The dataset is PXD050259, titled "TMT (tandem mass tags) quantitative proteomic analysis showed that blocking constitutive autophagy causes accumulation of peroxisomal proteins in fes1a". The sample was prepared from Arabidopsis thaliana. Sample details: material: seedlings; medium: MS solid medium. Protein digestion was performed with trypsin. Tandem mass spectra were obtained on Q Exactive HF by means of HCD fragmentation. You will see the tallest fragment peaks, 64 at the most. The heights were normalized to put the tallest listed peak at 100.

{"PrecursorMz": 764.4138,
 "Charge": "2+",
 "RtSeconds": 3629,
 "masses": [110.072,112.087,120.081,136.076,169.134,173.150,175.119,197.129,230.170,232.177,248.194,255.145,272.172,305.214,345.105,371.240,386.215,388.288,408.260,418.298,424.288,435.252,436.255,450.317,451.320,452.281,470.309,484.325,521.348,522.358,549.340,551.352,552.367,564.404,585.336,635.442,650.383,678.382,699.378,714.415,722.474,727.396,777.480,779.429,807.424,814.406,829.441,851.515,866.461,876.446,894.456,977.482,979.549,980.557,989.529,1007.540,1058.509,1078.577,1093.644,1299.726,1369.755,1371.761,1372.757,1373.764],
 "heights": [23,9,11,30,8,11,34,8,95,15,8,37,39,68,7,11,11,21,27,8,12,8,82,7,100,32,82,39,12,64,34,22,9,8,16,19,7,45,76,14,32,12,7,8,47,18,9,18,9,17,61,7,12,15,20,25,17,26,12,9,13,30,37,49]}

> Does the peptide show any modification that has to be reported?
Yes, report a TMTpro tag on the N-terminus and deamidation on N4.

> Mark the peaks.
y1	175.119
y2	272.172
y3	371.240
y4	470.309
y5	585.336
y6	699.378
y7	814.406
b1	452.281
b2	551.352
b3	714.415
b4	829.441
b6	1058.509
y2-NH3	255.145
a1	424.288
int. N(+0.98)ND	345.105
Imm-R-NH3	112.087
Imm-F	120.081
Imm-Y	136.076
intact tag	305.214

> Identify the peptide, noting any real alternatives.
* (+304.21)-FVYN(+0.98)NDVVPR, 0.98

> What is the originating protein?
(thale cress) hypothetical protein (AT9943_LOCUS3214, A0A7G2E0W2), residues 386 to 395 (not unique: other genes encoding it, 4).

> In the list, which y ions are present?
y1, y2, y3, y4, y5, y6 and y7.

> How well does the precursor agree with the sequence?
Against the calculated m/z of 764.4100, the error is +5.0 ppm.